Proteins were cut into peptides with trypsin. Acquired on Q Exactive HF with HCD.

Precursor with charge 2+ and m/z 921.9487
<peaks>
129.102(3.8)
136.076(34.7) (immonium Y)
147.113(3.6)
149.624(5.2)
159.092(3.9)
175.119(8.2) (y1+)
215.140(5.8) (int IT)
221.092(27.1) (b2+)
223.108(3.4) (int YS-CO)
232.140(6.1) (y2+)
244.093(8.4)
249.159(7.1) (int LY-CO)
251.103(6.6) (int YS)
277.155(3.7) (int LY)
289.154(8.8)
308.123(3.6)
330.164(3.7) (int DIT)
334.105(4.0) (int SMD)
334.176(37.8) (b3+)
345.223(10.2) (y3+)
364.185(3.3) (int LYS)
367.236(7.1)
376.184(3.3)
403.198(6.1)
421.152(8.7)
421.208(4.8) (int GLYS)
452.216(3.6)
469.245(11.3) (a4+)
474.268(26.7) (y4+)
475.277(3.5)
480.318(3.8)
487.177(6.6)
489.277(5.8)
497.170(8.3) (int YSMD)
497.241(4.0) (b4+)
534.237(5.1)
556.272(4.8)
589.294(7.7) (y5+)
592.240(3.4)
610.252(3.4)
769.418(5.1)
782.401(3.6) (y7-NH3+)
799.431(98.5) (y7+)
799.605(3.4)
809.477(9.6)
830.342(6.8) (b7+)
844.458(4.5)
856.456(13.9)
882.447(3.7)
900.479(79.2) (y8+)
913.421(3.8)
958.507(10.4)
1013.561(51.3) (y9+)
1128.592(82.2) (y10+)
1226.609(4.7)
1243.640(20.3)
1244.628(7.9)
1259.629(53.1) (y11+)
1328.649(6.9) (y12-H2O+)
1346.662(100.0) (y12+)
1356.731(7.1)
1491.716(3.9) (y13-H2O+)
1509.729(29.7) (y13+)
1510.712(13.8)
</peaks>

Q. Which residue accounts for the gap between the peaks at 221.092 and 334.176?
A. Peak-to-peak difference 113.084; matches leucine or isoleucine (L/I), residue mass 113.084.

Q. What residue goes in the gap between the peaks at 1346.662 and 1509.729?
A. Peak-to-peak difference 163.067; matches tyrosine (Y), residue mass 163.063.

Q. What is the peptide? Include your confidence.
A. YGLYSMDITPLDEIGR - confident, 99%

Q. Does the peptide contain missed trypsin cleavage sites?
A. No, none.

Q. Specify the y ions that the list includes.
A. y1, y2, y3, y4, y5, y7, y8, y9, y10, y11, y12 and y13.

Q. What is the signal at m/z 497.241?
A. m/z 497.241 represents b4+, namely the first 4 residues (YGLY), charge 1+.